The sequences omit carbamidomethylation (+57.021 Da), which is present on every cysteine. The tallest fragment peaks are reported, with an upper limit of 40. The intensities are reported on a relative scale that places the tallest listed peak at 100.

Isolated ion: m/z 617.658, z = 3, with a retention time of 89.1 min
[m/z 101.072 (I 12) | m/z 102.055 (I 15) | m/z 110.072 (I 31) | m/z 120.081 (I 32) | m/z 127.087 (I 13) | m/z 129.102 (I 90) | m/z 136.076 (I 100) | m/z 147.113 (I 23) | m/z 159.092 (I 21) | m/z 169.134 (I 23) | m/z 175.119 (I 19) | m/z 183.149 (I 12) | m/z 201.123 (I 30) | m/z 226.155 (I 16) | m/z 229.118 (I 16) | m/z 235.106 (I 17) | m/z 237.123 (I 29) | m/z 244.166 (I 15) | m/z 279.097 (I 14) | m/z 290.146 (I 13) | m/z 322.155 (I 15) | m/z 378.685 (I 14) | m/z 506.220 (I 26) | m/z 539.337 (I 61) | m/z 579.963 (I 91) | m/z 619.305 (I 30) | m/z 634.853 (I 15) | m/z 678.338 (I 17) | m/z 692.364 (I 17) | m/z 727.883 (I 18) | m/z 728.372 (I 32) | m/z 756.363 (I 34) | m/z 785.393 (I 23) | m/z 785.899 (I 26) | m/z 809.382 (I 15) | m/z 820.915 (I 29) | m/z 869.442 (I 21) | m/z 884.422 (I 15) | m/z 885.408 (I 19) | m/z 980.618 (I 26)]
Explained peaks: 175.119 -> y1; 290.146 -> y2; 506.220 -> y4; 619.305 -> y5; 756.363 -> y6; 378.685 -> y6++; 884.422 -> y7; 820.915 -> y14++; 869.442 -> y15++; 579.963 -> y15+++; 183.149 -> a2; 101.072 -> imm(Q); 102.055 -> imm(E); 110.072 -> imm(H)
What it could be:
1. IPGKETDLLQHLSES[+27.9949]R (confidence 80%)
2. IPGKETDLLQHLS[+27.9949]ESR (confidence 10%)
Localization is not certain.
Neutral mass: 1849.952 Da

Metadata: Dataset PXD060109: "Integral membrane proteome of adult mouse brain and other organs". The sample was sourced from Mus musculus. Recorded for this sample: genotype: wild type; material: heart; extract: integral membrane fraction (carbonate-extracted); time: adult. Proteins were subjected to digestion with trypsin.